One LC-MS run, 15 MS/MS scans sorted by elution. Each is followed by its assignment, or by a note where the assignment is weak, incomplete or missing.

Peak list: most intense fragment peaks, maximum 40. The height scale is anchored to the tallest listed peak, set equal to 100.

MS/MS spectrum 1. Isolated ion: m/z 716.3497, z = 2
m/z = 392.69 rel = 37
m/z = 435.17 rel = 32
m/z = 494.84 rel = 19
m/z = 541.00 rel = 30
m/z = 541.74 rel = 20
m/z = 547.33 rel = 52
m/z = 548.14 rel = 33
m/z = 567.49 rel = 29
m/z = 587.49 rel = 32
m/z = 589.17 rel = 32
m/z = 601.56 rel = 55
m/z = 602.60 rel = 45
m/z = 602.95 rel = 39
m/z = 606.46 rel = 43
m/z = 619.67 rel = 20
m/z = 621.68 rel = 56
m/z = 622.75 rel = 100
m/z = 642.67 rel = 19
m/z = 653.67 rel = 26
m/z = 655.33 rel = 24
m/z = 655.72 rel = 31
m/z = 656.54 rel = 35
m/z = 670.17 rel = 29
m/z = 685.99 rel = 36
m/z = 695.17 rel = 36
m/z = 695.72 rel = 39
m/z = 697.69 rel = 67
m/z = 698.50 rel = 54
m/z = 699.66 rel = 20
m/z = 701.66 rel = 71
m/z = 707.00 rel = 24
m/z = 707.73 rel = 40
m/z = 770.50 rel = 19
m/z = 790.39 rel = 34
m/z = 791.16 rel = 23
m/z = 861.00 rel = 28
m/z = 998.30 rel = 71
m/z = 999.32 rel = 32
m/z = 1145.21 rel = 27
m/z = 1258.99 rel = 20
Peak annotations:
770.50 → b8
790.39 → y8
998.30 → y10
999.32 → y10 13C
1145.21 → y11
Top candidate: GTKFHAGANVGC(cam)GR
Estimated probability: 0.99
Elemental formula: C59H94N22O18S
Calculated mass: 1430.6837 Da
Taxon: Escherichia coli

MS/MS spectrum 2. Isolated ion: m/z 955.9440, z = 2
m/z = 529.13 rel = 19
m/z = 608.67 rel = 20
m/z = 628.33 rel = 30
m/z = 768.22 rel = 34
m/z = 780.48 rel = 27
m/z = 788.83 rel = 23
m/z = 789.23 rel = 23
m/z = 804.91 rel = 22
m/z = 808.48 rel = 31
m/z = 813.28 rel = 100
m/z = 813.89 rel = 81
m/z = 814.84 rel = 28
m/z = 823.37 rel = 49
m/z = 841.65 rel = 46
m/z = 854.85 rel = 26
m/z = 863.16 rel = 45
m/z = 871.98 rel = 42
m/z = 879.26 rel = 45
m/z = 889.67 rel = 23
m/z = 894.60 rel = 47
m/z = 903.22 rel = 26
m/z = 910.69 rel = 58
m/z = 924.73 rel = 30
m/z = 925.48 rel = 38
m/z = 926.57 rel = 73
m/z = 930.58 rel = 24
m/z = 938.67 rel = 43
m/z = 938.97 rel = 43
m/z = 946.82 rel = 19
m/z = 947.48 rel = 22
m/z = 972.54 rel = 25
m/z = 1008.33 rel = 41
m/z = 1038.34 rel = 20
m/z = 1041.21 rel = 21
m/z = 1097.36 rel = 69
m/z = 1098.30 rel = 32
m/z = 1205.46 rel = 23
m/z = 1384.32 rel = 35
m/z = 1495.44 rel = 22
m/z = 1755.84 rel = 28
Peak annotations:
529.13 → y4
628.33 → b6
788.83 → b15^2
813.28 → y14^2
903.22 → y7
946.82 → precursor-18^2
1008.33 → b10
1097.36 → y9
1098.30 → y9 13C
1205.46 → b12-17
Top candidate: IGDRVSGEGHITC(cam)GHC(cam)R
Estimated probability: 0.90
Elemental formula: C75H123N29O26S2
Calculated mass: 1909.8635 Da
Taxon: Escherichia coli

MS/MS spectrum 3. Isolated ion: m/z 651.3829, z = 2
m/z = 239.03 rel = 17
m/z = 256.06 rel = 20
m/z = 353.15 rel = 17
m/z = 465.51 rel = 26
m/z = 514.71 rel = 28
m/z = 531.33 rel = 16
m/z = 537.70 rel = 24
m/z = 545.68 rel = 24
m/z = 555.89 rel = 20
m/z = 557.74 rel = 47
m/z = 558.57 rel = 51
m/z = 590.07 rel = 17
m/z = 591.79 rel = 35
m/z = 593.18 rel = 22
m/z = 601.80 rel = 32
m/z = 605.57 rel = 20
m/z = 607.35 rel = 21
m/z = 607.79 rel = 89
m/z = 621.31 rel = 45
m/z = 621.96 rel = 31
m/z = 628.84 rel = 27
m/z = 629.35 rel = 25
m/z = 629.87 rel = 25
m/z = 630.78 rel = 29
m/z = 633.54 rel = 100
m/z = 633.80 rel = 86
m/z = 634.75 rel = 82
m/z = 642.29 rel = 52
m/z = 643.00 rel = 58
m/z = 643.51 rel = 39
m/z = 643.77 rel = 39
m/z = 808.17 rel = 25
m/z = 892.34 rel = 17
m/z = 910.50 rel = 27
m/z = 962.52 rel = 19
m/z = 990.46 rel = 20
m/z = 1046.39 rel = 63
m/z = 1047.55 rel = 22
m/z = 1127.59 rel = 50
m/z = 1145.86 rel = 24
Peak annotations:
239.03 → b2-17
256.06 → b2
514.71 → y9-18^2
601.80 → y10^2
607.35 → b5
642.29 → precursor-18^2
808.17 → y7
892.34 → y8-17
962.52 → a9
990.46 → b9
1046.39 → y9
1047.55 → y9 13C
1127.59 → b10
Top candidate: VRHTLAQALHR
Estimated probability: 0.98
Elemental formula: C56H96N22O14
Calculated mass: 1300.7476 Da
Taxon: Escherichia coli

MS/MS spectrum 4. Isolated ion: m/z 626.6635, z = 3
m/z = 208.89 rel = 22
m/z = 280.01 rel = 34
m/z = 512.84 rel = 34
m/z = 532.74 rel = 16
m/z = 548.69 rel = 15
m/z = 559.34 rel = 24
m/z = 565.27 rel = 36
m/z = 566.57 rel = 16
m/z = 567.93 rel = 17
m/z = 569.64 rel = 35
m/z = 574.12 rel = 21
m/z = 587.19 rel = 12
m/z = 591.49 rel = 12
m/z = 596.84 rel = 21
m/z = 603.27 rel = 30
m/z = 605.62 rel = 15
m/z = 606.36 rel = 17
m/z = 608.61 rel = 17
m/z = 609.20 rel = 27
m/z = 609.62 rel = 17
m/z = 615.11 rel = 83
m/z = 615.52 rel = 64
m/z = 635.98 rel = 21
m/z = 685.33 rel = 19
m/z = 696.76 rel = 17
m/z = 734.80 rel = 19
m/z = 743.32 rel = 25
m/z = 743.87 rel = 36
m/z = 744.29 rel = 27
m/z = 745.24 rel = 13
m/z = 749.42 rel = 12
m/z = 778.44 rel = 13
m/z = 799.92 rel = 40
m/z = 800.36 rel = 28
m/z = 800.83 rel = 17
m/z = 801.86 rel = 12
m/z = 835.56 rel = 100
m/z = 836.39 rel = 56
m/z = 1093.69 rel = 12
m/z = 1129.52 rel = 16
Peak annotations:
208.89 → b2
280.01 → b3
559.34 → y5
565.27 → y10^2
567.93 → b10^2
587.19 → b11-18^2
743.87 → y13^2
744.29 → y7
745.24 → y7 13C
749.42 → b7
799.92 → y14^2
835.56 → y15^2
1129.52 → y10
Top candidate: AHALNKNPQC(cam)GQASLIR
Estimated probability: 0.90
Elemental formula: C78H132N28O24S
Calculated mass: 1876.9690 Da
Taxon: Escherichia coli

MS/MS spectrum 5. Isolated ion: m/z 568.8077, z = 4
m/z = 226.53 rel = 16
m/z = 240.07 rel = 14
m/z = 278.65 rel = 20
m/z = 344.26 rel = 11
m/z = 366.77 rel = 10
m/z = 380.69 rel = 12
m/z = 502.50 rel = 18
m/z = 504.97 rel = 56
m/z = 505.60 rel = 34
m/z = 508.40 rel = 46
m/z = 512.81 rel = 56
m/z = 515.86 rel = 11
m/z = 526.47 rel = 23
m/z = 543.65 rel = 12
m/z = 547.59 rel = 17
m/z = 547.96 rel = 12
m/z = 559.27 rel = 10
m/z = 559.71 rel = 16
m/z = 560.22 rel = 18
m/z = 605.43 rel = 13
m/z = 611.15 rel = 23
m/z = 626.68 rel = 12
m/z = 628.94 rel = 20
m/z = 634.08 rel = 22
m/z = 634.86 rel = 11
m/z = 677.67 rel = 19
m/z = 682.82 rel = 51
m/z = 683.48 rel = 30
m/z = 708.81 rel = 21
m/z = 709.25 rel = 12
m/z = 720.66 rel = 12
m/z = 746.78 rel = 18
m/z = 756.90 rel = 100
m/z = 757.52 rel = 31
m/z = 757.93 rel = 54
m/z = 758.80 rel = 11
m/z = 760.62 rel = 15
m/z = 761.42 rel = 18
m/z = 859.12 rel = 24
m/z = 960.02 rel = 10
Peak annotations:
278.65 → y5^2
380.69 → b6^2
504.97 → y14^3
508.40 → b9^2
547.96 → y10^2
611.15 → b16^3
682.82 → y18^3
708.81 → y13^2
720.66 → y19^3
756.90 → y14^2
760.62 → b6
859.12 → b15^2
Top candidate: LLKEYLPASYHEGSKNPVAR
Estimated probability: 0.90
Elemental formula: C103H162N28O30
Calculated mass: 2271.2012 Da
Taxon: Escherichia coli

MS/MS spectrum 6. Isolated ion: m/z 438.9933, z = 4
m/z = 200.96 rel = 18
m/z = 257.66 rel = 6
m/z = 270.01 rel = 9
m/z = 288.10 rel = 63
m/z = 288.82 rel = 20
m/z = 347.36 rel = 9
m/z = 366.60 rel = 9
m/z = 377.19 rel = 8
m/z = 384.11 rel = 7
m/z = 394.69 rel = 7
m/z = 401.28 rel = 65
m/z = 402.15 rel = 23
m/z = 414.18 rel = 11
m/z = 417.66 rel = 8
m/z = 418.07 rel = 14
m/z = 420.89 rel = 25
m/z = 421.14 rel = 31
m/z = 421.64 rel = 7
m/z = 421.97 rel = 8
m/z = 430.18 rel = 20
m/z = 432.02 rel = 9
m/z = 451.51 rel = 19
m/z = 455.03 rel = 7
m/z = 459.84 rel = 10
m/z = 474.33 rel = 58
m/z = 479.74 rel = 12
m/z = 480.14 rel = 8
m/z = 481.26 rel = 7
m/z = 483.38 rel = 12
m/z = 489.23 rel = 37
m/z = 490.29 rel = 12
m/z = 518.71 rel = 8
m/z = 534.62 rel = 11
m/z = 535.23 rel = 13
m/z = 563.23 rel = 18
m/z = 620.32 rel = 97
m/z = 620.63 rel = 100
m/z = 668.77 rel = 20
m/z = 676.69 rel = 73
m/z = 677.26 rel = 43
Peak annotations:
257.66 → y4^2
288.10 → y2
401.28 → y3
402.15 → y3 13C
414.18 → b11^3
421.14 → b7^2
535.23 → b9^2
563.23 → b10^2
620.63 → b11^2
676.69 → b12^2
Top candidate: GFHVERDQVGNILIR
Estimated probability: 0.90
Elemental formula: C77H125N25O22
Calculated mass: 1751.9431 Da
Taxon: Escherichia coli

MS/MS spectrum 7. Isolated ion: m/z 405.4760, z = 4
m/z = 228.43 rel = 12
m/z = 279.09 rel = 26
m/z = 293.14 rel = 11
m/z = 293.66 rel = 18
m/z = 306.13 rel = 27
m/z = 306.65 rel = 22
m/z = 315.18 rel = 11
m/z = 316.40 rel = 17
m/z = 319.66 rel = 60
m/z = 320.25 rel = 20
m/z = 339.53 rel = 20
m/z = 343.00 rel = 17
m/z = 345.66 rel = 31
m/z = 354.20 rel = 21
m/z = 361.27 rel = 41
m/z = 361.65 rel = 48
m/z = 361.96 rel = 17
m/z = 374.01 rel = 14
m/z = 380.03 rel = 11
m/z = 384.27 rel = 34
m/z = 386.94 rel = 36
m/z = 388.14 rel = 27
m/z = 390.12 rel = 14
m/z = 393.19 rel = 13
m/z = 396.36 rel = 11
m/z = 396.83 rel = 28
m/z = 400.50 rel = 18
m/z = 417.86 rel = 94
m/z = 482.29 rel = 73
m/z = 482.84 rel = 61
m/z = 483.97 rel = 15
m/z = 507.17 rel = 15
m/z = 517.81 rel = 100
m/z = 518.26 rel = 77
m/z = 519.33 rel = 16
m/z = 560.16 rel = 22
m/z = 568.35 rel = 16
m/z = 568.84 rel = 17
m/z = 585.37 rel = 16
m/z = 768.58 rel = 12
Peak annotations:
279.09 → y6^3
293.14 → b5^2
345.66 → y8^3
354.20 → b3-17
361.27 → y5^2
384.27 → b7-18^2
393.19 → b7^2
417.86 → y6^2
482.29 → y7^2
517.81 → y8^2
568.35 → y9^2 or b5-17
585.37 → b5
Top candidate: VRDLTAEIWFGRR
Estimated probability: 0.99
Elemental formula: C73H115N23O19
Calculated mass: 1617.8740 Da
Taxon: Escherichia coli

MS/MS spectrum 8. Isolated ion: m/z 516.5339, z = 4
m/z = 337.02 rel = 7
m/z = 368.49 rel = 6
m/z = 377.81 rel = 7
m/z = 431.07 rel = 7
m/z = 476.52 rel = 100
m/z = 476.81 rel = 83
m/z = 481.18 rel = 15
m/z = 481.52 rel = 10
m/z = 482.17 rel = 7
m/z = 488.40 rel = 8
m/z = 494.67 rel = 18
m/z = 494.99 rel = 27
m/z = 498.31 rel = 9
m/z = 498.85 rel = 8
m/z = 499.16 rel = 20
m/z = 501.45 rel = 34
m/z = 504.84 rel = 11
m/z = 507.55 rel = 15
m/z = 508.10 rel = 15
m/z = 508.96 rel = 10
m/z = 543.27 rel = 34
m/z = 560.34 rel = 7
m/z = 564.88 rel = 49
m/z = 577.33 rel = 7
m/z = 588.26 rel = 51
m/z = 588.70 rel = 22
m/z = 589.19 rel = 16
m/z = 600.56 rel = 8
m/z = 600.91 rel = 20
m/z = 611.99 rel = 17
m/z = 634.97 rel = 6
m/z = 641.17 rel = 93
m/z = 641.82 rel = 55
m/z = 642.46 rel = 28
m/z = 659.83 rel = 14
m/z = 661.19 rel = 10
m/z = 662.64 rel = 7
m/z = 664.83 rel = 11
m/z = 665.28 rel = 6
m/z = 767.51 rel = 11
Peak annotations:
494.99 → y9^2
508.10 → y14^3
543.27 → y10^2
564.88 → y16^3
611.99 → b13^2
641.17 → y19^3
664.83 → y20^3
Top candidate: AASAAGLSIHVPFAPGRVDAR
Estimated probability: 0.98
Elemental formula: C91H147N29O26
Calculated mass: 2062.1072 Da
Taxon: Escherichia coli

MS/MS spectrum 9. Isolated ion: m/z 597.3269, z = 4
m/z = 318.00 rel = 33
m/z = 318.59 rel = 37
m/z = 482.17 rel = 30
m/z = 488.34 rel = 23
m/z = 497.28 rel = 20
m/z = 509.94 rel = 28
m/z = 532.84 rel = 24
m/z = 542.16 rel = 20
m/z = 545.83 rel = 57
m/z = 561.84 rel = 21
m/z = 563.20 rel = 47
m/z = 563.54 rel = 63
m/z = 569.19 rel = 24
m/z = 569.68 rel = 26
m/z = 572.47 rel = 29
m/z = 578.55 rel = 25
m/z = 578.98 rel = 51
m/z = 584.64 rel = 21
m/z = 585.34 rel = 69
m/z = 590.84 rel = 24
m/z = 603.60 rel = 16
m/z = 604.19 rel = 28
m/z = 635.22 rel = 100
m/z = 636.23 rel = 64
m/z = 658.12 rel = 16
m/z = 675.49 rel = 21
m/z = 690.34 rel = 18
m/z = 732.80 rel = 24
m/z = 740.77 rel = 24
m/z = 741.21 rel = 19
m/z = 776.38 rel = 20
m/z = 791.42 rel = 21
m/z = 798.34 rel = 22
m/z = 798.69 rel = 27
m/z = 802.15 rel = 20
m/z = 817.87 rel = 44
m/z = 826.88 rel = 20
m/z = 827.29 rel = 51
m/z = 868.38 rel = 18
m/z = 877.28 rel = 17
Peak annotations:
482.17 → b5-17
532.84 → b16^3
561.84 → b11^2
578.98 → y16^3
603.60 → b12-18^2
635.22 → y5
675.49 → b14-18^2
741.21 → b15^2
791.42 → y7
798.69 → b16^2
827.29 → b17^2
Top candidate: EAGLKPGKDILTGSIDGVPDIYK
Estimated probability: 0.90
Elemental formula: C107H176N26O35
Calculated mass: 2385.2791 Da
Taxon: Escherichia coli

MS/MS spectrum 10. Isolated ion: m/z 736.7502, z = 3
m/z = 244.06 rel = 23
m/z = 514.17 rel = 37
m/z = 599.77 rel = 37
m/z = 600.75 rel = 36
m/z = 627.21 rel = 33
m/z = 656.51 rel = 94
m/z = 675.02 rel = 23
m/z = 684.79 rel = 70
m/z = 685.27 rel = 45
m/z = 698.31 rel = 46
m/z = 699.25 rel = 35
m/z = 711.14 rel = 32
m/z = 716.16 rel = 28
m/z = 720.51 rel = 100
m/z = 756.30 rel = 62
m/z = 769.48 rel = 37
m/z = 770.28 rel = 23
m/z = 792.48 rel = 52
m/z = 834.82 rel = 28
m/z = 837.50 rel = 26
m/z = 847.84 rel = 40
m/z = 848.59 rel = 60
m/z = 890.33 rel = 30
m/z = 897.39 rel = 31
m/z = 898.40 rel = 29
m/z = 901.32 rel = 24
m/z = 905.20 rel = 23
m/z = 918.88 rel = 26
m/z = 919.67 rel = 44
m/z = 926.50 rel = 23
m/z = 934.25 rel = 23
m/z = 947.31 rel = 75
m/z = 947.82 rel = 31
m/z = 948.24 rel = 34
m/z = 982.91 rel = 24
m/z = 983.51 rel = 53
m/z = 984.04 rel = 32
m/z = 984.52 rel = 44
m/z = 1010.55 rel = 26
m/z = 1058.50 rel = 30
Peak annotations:
244.06 → y2
514.17 → y6
599.77 → b12^2
627.21 → y7
656.51 → b13^2
698.31 → y8
720.51 → b14^2
756.30 → b15^2
769.48 → y9
847.84 → b17^2
897.39 → y10
918.88 → b19^2
947.31 → y20^2 or b20^2
983.51 → b21^2
1010.55 → y11
Top candidate: AKDATNKAADIVLQAAIAAGAPK
Estimated probability: 0.90
Elemental formula: C96H166N28O31
Calculated mass: 2207.2274 Da
Taxon: Escherichia coli

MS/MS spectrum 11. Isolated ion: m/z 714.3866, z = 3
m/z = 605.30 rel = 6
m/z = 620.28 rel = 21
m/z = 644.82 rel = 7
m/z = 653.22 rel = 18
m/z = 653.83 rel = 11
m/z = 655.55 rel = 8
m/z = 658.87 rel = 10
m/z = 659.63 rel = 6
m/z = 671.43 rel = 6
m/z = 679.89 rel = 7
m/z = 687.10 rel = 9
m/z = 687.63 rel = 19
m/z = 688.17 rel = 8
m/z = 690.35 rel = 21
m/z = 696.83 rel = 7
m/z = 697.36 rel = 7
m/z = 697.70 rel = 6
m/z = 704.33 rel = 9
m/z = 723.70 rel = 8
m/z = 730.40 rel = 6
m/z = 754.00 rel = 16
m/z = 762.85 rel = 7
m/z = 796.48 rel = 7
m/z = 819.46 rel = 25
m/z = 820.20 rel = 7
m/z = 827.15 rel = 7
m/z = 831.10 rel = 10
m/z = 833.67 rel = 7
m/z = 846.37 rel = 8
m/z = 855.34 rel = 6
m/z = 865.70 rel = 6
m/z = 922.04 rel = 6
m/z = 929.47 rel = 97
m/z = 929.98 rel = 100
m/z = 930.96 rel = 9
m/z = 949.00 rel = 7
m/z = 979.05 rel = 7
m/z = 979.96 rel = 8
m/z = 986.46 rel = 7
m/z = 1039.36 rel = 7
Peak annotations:
605.30 → b12^2
620.28 → y19^3
704.33 → y8
730.40 → y15^2
754.00 → b15-18^2
819.46 → y9
929.47 → y19^2
979.05 → y20^2
Top candidate: IAVPDGEKTLNAIDSLAASGAK
Estimated probability: 0.90
Elemental formula: C92H157N25O33
Calculated mass: 2140.1376 Da
Taxon: Escherichia coli

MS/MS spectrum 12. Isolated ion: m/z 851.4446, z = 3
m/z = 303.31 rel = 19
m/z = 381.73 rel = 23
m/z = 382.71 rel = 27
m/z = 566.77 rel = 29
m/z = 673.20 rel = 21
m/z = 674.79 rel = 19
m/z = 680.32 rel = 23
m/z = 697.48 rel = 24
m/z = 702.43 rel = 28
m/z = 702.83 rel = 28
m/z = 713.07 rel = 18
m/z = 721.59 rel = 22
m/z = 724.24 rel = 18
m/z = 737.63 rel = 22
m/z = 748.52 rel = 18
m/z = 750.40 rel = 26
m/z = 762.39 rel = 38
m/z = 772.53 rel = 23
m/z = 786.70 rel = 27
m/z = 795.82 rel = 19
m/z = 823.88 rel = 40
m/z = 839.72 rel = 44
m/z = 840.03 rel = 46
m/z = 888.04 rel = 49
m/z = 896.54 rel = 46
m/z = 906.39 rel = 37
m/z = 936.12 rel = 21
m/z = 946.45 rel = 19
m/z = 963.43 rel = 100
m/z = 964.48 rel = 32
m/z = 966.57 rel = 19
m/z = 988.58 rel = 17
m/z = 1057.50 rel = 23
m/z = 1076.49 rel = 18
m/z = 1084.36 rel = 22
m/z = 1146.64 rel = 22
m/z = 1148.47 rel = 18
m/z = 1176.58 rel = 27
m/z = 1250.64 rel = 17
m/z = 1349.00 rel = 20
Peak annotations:
381.73 → y7^2
697.48 → b7-18
702.83 → b13^2
762.39 → y7
795.82 → b14^2
823.88 → b15^2
906.39 → y9
946.45 → y10-17
963.43 → y10
964.48 → y10 13C
988.58 → y19-18^2
1250.64 → y12
Top candidate: LDTTKGVLFLVDTWGGSPFNAASR
Estimated probability: 0.60
Not ruled out: something unlisted [0.40]

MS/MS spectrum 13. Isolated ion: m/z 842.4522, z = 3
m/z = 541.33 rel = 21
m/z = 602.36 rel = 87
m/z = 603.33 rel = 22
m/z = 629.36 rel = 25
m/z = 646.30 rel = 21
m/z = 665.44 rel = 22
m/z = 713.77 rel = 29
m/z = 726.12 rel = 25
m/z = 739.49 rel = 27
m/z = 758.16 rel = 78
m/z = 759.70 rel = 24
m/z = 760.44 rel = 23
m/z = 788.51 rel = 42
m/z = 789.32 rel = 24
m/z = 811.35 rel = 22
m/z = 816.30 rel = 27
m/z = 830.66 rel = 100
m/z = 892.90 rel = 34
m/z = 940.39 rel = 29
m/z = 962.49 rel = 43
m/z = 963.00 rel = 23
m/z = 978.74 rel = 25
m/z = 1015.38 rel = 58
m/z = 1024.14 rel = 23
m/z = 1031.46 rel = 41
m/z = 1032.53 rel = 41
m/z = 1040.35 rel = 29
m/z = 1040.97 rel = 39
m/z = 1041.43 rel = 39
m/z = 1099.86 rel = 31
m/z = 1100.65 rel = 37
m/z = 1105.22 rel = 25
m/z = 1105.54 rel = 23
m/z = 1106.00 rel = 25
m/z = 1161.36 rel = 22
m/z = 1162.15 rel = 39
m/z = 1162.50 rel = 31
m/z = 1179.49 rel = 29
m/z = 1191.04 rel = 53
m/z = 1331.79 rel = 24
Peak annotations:
602.36 → y6
603.33 → y6 13C
629.36 → b6-17
646.30 → b6
665.44 → b12-18^2
713.77 → y12^2
759.70 → b7
788.51 → y7
789.32 → y7 13C
940.39 → y16^2
962.49 → b16^2
1031.46 → y9
1040.97 → b18^2
1099.86 → b10
1105.22 → b19^2
Top candidate: IFTQGVILNIFTFDQWGVELGK
Estimated probability: 0.90
Elemental formula: C121H181N27O32
Calculated mass: 2524.3366 Da
Taxon: Escherichia coli

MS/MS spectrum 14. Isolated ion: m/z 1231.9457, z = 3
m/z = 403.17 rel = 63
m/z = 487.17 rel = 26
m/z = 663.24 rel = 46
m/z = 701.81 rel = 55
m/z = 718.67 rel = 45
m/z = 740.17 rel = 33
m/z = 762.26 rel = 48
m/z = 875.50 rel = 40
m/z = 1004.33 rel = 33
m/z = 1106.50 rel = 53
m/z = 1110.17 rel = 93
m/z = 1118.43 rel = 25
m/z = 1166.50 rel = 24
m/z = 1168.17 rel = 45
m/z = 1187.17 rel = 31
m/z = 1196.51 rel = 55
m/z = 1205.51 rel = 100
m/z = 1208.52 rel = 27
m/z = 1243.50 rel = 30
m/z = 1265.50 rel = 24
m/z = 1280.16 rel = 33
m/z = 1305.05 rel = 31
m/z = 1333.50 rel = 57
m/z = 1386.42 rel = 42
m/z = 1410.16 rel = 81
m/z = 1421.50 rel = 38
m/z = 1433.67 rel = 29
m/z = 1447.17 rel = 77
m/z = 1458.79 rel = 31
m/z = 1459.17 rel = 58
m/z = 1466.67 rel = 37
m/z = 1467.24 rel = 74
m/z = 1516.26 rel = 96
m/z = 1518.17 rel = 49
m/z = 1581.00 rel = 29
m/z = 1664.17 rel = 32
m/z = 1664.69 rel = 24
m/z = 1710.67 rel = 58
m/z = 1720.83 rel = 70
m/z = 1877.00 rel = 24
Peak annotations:
403.17 → y3
663.24 → y5
740.17 → b7
762.26 → y6
875.50 → y7
1004.33 → y8
1110.17 → y27^3
1168.17 → b20^2
1280.16 → b22-18^2
1410.16 → b24^2
1421.50 → y23^2
1466.67 → b25^2
1516.26 → b26^2
1581.00 → b27^2
1664.17 → y27^2
1710.67 → b29^2
1877.00 → b16
Top candidate: (pyro)-QVGVPYIIVFLNKC(cam)DM(ox)VDDEELLELVEMEVR
Estimated probability: 0.90
Elemental formula: C164H261N37O53S3
Calculated mass: 3692.8028 Da
Taxon: Escherichia coli

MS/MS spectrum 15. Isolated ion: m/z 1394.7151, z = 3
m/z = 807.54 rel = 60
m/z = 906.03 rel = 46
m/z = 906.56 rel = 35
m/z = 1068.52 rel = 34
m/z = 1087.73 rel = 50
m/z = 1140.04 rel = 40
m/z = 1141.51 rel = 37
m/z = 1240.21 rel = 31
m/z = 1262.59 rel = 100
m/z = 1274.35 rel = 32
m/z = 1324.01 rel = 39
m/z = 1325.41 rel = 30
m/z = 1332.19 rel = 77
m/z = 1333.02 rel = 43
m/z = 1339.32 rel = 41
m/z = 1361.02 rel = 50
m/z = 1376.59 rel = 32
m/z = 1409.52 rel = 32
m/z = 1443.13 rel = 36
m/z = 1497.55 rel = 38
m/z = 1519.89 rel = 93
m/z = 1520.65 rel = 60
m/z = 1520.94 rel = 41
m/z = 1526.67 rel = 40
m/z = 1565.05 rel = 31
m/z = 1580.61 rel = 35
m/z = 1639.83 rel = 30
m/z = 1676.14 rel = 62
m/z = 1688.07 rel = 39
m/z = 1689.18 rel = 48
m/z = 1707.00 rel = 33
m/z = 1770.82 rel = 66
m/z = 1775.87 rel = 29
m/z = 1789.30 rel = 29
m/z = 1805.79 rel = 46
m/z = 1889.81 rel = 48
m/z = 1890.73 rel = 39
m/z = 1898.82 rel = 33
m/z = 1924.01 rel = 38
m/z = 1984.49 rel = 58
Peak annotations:
807.54 → y6
906.56 → y7
1262.59 → y10
1332.19 → b23^2
1361.02 → b24^2
1409.52 → b11
1519.89 → y13
1688.07 → b30^2
1789.30 → y31^2
1805.79 → b32^2
1898.82 → b33^2
Top candidate: LFNDDYFQPLRDELAVVAEELNAGSIEQVVYAWVLR
Estimated probability: 0.90
Elemental formula: C192H289N47O58
Calculated mass: 4181.1110 Da
Taxon: Escherichia coli

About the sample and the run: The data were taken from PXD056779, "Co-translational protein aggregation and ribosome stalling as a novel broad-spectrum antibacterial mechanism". Taxonomy: Escherichia coli. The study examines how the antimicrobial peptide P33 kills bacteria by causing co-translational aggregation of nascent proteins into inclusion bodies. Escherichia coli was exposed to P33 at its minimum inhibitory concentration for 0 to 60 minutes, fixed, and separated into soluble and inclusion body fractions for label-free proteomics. Protease for the digest: trypsin. Recorded on LTQ Orbitrap Elite. Fragments were measured at unit resolution, so match them within 0.5 m/z.